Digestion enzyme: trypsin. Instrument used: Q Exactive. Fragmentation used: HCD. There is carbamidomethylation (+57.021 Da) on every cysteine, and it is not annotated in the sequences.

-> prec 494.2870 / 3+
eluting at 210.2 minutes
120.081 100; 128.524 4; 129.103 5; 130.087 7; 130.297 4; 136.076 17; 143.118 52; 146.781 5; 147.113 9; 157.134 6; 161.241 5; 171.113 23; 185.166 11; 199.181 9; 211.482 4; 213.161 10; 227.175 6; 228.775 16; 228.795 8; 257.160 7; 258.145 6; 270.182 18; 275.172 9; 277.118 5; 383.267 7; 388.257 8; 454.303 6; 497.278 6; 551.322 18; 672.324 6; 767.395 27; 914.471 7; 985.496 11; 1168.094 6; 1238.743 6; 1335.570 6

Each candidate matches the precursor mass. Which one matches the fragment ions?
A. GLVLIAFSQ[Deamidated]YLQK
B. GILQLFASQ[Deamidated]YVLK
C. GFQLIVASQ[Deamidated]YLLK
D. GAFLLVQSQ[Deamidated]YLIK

The answer is A, GLVLIAFSQ[Deamidated]YLQK. The number of matched b and y ions is 10 for A, 2 for B, 1 for C and 1 for D.

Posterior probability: 0.95
Marked peaks: {"y1": 147.113, "y2": 275.172, "y3": 388.257, "y4": 551.322, "y6": 767.395, "y7": 914.471, "y8": 985.496, "b2": 171.113, "b3": 270.182, "b4": 383.267, "y1-H2O": 129.103, "y1-NH3": 130.087, "y2-H2O": 257.160, "y2-NH3": 258.145, "a2": 143.118, "int LV-CO": 185.166, "int LI-CO": 199.181, "int LV": 213.161, "int LI": 227.175, "immonium F": 120.081, "immonium Y": 136.076}